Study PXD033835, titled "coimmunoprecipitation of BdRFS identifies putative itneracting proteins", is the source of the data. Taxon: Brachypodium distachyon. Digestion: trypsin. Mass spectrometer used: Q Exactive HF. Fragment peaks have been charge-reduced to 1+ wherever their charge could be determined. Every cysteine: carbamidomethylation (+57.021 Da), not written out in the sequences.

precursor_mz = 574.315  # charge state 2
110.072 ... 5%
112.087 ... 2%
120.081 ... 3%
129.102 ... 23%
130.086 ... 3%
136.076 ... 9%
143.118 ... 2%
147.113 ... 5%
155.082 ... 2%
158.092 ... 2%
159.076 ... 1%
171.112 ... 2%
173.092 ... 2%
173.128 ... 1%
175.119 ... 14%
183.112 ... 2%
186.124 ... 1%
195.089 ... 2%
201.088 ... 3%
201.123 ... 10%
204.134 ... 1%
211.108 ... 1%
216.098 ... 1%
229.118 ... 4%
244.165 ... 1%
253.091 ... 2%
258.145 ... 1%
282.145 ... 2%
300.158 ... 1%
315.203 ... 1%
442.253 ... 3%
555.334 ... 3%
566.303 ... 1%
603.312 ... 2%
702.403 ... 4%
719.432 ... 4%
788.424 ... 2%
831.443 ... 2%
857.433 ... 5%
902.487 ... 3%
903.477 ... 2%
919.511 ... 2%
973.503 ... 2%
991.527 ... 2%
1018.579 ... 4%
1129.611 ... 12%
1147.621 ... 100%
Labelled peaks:
y1 +R 175.119
y5 719.432
y7 +AE 919.511
y8 +V 1018.579
b2 +EV 229.118
b3 +A 300.158
b8 973.503
y1-17 158.092
y3-17 442.253
y4-17 555.334
y5-17 702.403
y6-17 831.443
y7-17 902.487
b2-18 211.108
b3-18 282.145
a2 201.123
parent 1147.621
Imm-R-17 112.087
Imm-F 120.081
Best candidate: EVAEFIQRR
How sure: firm
PTMs: none
Molecular formula: C50H82N16O15
Share of listed intensity explained: 63%
Backbone bonds with an ion: 5 of 8
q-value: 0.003